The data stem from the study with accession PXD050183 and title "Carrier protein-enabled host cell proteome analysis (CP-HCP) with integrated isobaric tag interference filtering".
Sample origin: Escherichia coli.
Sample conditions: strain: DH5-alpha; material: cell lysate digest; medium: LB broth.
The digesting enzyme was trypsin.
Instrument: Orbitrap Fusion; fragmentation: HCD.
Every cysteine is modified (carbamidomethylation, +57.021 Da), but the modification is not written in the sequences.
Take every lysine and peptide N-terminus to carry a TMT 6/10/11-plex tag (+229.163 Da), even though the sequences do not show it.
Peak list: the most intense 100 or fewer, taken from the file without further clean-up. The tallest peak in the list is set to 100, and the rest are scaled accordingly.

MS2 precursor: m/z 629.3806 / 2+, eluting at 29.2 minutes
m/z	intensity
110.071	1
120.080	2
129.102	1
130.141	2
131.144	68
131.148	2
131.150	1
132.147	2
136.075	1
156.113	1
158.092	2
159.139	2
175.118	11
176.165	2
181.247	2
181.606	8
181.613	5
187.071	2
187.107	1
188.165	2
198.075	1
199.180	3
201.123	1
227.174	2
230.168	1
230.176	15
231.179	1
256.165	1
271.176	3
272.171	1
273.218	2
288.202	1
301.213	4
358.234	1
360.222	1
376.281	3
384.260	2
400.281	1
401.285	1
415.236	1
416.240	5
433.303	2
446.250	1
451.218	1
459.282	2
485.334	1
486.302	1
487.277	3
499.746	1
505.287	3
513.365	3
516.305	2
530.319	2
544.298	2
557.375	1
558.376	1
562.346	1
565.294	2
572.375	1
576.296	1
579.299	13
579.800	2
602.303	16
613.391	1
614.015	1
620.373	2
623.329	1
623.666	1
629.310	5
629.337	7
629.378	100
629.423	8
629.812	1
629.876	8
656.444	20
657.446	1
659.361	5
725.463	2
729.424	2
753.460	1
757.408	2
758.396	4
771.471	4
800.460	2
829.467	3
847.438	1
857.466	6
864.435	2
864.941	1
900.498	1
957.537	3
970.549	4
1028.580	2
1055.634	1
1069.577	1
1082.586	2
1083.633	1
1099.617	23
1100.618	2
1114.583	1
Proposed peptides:
1. AGEN(+0.98)VGVLLR - very strong
Modifications: deamidation on N4
Error: +13.9 ppm
Share of listed intensity explained: 60%
Bonds covered: 9 of 9
Species: Escherichia coli
What each peak is: 175.118 (y1); 288.202 (y2); 557.375 (y5); 656.444 (y6); 771.471 (y7); 900.498 (y8); 957.537 (y9); 301.213 (b1); 358.234 (b2); 487.277 (b3); 602.303 (b4); 758.396 (b6); 857.466 (b7); 970.549 (b8); 1083.633 (b9); 158.092 (y1-NH3); 271.176 (y2-NH3); 384.260 (y3-NH3); 273.218 (a1); 459.282 (a3); 829.467 (a7); 1055.634 (a9); 620.373 (precursor-H2O^2+); 629.378 (precursor^2+); 256.165 (internal VGV); 130.141 (reporter ion); 131.144 (reporter ion); 131.148 (reporter ion); 131.150 (reporter ion); 132.147 (reporter ion isotope); 629.876 (precursor^2+ isotope); 657.446 (y6 isotope)